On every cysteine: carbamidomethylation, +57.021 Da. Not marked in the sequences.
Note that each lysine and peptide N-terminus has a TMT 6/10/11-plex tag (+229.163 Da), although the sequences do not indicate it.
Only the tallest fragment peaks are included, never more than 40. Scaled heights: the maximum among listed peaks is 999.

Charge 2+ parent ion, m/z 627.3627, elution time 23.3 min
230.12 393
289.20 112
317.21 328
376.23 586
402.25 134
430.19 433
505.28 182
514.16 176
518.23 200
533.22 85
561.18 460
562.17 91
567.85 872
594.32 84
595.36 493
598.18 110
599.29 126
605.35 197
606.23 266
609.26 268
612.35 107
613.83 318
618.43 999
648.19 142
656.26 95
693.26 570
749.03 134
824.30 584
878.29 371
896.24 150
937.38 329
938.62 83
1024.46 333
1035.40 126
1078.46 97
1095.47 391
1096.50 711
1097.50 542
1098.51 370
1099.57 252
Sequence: SLMSTEK
Match confidence: 0.99
Lower-ranked matches: none close
Chemical formula: C48[13C]8H98N10[15N]2O17S
Intensity explained: 46%
Backbone bonds with an ion: 6 of 6
Source protein: Solute carrier family 12 member 7 (SLC12A7, Q9Y666)
Protein positions: 751-757
Neutral mass: 1252.711 Da
Order not fixed by the main ion series: none
Peak annotations: p-H2O^2+ 618.43, y1 376.23, y5 824.30, y4 693.26, b3 561.18, b2 430.19, b6 878.29, y6 937.38, b1 317.21, y3 606.23, y2 505.28, b4 648.19, a2 402.25, a1 289.20, b3 isotope 562.17, a3 533.22

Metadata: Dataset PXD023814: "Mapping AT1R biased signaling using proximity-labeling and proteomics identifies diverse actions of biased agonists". Sample organism: Homo sapiens. Recorded for this sample: material: cells (streptavidin-enriched proximity-labeled proteins); genotype: doxycycline-inducible AT1R-APEX overexpression; extract: biotin-streptavidin enrichment; method: TMT multiplexed labeling, Orbitrap. Peptides were produced with trypsin as the protease. For these spectra the fragmentation method was CID. Fragments were measured at unit resolution, so match them within 0.5 m/z.